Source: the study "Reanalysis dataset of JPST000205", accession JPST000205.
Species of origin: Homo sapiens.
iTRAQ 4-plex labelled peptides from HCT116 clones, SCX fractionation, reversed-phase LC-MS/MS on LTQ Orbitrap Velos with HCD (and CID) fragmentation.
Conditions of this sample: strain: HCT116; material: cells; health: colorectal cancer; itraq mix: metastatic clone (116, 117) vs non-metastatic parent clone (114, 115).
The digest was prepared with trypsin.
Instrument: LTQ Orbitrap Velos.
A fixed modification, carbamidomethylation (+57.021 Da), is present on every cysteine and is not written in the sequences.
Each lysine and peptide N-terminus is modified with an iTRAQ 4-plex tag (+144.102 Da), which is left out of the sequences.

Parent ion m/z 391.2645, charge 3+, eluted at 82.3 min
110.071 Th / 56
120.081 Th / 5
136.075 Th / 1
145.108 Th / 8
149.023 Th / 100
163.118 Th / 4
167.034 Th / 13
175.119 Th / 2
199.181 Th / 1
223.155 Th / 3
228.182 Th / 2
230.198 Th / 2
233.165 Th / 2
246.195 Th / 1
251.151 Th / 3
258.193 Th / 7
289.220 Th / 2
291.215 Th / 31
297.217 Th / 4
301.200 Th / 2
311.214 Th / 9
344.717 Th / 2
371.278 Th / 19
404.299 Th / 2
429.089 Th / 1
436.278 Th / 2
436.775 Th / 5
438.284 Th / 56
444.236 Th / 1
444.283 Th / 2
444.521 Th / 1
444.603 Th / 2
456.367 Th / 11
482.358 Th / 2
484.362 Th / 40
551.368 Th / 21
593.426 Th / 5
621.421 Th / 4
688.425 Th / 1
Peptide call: ILLHLFK
Match probability: 0.99
Mods: only the fixed ones
Theoretical neutral mass: 1170.7732 Da
Intensity explained: 65%
Measured neutral mass: 1170.772 Da
Order not shown by the fragments: none
Fragment assignments: {"y2": 438.284, "imm. H": 110.071, "b3": 484.362, "y1": 291.215, "y3": 551.368, "b2": 371.278, "a3": 456.367, "b4^2+": 311.214, "cleaved tag": 145.108, "b1": 258.193, "a4": 593.426, "imm. F": 120.081, "b4": 621.421, "int LH-CO": 223.155, "int LH": 251.151, "y4^2+": 344.717, "a1": 230.198, "y4": 688.425}